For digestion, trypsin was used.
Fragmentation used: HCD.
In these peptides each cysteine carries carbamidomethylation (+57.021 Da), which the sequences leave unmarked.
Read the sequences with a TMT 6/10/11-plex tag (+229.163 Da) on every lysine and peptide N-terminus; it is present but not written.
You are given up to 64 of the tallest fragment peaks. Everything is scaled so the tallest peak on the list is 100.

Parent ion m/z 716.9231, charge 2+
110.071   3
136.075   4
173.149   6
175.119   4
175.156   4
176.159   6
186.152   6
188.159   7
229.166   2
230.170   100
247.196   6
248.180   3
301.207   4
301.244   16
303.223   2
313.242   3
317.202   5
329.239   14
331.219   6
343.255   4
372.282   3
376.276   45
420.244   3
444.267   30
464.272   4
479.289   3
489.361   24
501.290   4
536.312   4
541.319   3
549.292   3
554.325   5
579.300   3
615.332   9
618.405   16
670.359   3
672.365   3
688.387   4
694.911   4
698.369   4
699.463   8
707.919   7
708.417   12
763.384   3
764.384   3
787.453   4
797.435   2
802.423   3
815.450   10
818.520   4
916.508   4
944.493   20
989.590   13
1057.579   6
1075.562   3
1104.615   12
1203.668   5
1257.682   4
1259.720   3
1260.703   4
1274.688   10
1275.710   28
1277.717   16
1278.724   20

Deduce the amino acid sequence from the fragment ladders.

From precursor m/z 716.9231 and charge 2+, the neutral mass comes to 1431.832 Da.

y series, C-terminal end first, starting from the mass of water plus a proton (19.018):
y1 376.276: +357.258 = K(+229.16)
y2 489.361: +113.085 = L/I
y3 618.405: +129.044 = E
y5 818.520: +200.115 = perhaps L/I + S, or T + V (order unknown)
y7 989.590: +171.070 = perhaps G + N (order unknown)
y8 1104.615: +115.025 = D
Interval from the last y ion to the full peptide (MH+): 328.22 = V with the terminal +229.16

Reading from the N-terminal end, the b series starts at a proton (1.007):
b1 329.239: +328.232 = V with the terminal +229.16
b2 444.267: +115.028 = D
b3 501.290: +57.023 = G
b4 615.332: +114.042 = N
b6 815.450: +200.118 = perhaps L/I + S, or T + V (order unknown)
b7 944.493: +129.043 = E
b8 1057.579: +113.086 = L/I
Final b -> MH+ less water: 357.25 = K(+229.16)

These steps get as far as VDGN(200.118 Da)ELK, leaving the gaps open. L is written for L/I.

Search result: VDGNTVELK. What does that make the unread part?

The gap of 200.118 is TV, calculated 200.116.
Whole peptide: calculated 1431.834 Da, measured 1431.832.

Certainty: 99%
Interpreted peaks: 230.17 whole tag, 301.24 a1, 329.24 b1, 376.28 y1, 444.27 b2, 489.36 y2, 501.29 b3, 615.33 b4, 618.41 y3, 698.37 b5-18, 699.46 y4-18, 707.92 precursor-18(2+), 708.42 precursor-17(2+), 787.45 a6, 797.44 b6-18, 815.45 b6, 818.52 y5, 944.49 b7, 989.59 y7, 1057.58 b8, 1104.62 y8